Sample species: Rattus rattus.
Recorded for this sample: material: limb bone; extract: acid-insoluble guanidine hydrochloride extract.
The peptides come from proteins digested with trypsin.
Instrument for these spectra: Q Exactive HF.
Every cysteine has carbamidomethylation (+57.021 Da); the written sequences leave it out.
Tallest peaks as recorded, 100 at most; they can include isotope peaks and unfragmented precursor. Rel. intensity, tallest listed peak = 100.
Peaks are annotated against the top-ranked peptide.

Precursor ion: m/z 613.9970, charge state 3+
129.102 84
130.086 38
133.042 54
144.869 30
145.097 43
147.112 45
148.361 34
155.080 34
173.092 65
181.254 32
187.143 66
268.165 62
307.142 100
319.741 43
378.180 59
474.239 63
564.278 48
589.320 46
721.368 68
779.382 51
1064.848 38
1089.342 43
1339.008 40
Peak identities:
  147.112 y1
  307.142 y2
  378.180 y3
  564.278 y5
  721.368 y13^2+
  173.092 b2
  589.320 b11^2+
  129.102 y1-H2O
  130.086 y1-NH3
  155.080 b2-H2O
  268.165 b3-H2O
  145.097 a2
  133.042 imm. C(cam)
Ranked matches: {"ATLIHRLGGEEVSVACK": "high"}
Modified residues: only the fixed ones | Monoisotopic mass: 1838.9673 Da | Explained intensity: 63% | Backbone bonds with an ion: 7 of 16 | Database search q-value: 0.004 | From protein: Alpha-2-HS-glycoprotein (Ahsg, P24090) | Residues: 232-248 | Precursor neutral mass: 1838.969 Da